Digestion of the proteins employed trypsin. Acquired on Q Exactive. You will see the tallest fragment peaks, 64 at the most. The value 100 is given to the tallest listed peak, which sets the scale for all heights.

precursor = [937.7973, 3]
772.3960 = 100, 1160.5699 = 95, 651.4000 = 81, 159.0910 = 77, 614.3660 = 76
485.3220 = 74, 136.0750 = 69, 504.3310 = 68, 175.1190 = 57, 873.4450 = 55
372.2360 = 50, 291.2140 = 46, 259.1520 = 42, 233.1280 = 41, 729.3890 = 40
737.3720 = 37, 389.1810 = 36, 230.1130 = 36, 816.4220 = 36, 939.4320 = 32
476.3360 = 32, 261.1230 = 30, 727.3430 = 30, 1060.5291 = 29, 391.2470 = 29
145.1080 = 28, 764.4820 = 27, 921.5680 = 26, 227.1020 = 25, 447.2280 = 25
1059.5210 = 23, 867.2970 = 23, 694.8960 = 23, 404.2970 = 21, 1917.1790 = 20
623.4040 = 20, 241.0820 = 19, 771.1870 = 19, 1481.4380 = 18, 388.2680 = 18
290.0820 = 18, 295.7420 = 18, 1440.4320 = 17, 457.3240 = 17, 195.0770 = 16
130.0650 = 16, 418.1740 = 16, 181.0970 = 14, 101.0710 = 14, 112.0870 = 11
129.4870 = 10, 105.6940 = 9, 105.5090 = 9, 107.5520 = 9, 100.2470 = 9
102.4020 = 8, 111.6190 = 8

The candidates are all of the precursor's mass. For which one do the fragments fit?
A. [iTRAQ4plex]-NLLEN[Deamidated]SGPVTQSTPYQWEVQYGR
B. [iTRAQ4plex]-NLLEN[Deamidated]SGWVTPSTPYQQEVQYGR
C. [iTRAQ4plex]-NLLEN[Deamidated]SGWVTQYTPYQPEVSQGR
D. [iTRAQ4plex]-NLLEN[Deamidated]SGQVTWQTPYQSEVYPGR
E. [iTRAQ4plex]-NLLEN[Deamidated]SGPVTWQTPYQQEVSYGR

It's C: [iTRAQ4plex]-NLLEN[Deamidated]SGWVTQYTPYQPEVSQGR. Matched b and y ions per candidate: 8 for A, 9 for B, 12 for C, 8 for D and 8 for E.

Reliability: 0.99
Assigned peaks: imm Q 101.0710; imm R-NH3 112.0870; imm Y 136.0750; cleaved tag 145.1080; imm W 159.0910; y1 175.1190; int(PE) 227.1020; int(TQ) 230.1130; int(PY-CO) 233.1280; b1 259.1520; int(PY) 261.1230; b2 372.2360; int(PYQ) 389.1810; y4 447.2280; a3 457.3240; b3 485.3220; b4 614.3660; b5 729.3890; y7 772.3960; b6 816.4220; b7 873.4450; b8 1059.5210; b8 M+1 1060.5291; y10 1160.5699